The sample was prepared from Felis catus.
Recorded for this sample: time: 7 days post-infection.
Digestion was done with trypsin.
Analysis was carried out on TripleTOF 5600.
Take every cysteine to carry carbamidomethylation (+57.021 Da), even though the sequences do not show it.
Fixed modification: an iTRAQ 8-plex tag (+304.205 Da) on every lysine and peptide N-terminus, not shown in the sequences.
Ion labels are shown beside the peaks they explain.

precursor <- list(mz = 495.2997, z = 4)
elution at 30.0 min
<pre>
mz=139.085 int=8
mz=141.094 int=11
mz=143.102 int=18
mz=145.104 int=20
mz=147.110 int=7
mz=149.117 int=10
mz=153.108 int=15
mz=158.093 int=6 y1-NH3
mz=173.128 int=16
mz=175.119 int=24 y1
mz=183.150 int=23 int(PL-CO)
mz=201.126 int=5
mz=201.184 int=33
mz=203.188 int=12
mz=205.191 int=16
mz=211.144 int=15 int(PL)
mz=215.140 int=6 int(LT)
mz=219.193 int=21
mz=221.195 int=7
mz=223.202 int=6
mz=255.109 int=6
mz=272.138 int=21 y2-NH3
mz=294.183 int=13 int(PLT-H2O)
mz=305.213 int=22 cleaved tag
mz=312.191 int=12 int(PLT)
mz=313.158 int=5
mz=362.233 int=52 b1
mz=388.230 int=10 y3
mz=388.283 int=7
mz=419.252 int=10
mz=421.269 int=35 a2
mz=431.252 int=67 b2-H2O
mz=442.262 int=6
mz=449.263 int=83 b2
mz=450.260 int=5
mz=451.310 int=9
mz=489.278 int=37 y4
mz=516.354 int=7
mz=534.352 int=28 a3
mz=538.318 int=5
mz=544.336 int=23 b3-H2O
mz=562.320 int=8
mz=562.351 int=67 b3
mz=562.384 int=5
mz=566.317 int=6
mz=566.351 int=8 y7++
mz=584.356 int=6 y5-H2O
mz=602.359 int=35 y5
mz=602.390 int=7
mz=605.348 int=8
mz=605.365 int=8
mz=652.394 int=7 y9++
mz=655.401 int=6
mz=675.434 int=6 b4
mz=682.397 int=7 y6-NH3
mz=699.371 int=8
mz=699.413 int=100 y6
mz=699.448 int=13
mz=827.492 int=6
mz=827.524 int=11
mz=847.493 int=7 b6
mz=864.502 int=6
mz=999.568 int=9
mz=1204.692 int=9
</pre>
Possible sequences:
1. GSLLGDKPLTVNR, probability 0.99
Mods: only the fixed ones | Calculated monoisotopic mass: 1977.1832 Da